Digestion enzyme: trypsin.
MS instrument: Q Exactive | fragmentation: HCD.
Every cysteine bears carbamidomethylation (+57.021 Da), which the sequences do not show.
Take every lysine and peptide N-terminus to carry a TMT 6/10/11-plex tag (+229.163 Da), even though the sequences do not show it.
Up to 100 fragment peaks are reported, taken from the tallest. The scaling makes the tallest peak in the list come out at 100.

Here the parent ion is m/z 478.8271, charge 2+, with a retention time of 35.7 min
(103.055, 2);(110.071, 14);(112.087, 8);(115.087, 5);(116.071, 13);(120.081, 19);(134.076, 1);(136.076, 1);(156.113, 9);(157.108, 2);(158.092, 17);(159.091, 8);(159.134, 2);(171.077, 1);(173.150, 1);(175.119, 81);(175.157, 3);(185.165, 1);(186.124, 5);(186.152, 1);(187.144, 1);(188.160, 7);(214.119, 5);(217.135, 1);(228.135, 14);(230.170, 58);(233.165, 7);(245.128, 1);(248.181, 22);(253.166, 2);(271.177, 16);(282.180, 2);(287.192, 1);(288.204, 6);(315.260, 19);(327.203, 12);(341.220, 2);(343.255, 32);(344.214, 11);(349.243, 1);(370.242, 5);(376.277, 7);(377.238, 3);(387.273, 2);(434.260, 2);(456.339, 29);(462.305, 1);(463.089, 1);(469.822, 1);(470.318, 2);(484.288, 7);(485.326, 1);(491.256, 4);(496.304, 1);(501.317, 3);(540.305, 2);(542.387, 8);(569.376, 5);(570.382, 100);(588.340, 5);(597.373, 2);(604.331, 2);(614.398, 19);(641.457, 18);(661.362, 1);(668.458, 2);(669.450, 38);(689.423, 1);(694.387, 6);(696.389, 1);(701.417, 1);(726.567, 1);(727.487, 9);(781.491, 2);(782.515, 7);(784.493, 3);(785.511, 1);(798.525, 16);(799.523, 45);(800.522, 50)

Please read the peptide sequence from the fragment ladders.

For the precursor at m/z 478.8271 in charge state 2+, the neutral mass is 955.640 Da.

y series read C-terminus first; origin at water plus a proton (19.018):
y1 175.119: +156.101 = R
y2 288.204: +113.085 = L/I
y3 387.273: +99.069 = V
y? 501.317: +114.044 = a mass that would fit N, or G + G
y? 614.398: +113.081 = L/I
End of the y ladder to MH+: 342.25 = L/I with the terminal +229.16

b ions read from the N-terminal end; the starting point is a proton (1.007):
b1 343.255: +342.248 = L/I with the terminal +229.16
b2 456.339: +113.084 = L/I
b? 570.382: +114.043 = a mass that would fit N, or G + G
b? 669.450: +99.068 = V
Last b ion to MH+ minus water: 269.19 = a mass that would fit L/I + R

Sequence with mass gaps: LL<114.043>VLR. I and L are not distinguished.

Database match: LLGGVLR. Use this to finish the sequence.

114.043: GG, 114.043 by calculation
Its calculated mass is 955.638 Da, and the precursor gives 955.640.

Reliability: 95%
Fragment annotation: 112.09 (immonium R-NH3), 157.11 (y1-H2O), 158.09 (y1-NH3), 175.12 (y1), 214.12 (int GGV), 228.14 (int LGG), 230.17 (whole tag), 271.18 (y2-NH3), 288.20 (y2), 315.26 (a1), 327.20 (int LGGV), 343.26 (b1), 370.24 (y3-NH3), 387.27 (y3), 456.34 (b2), 469.82 (precursor-H2O^2), 470.32 (precursor-NH3^2), 484.29 (y5-NH3), 501.32 (y5), 542.39 (a4), 570.38 (b4), 597.37 (y6-NH3), 614.40 (y6), 641.46 (a5), 669.45 (b5)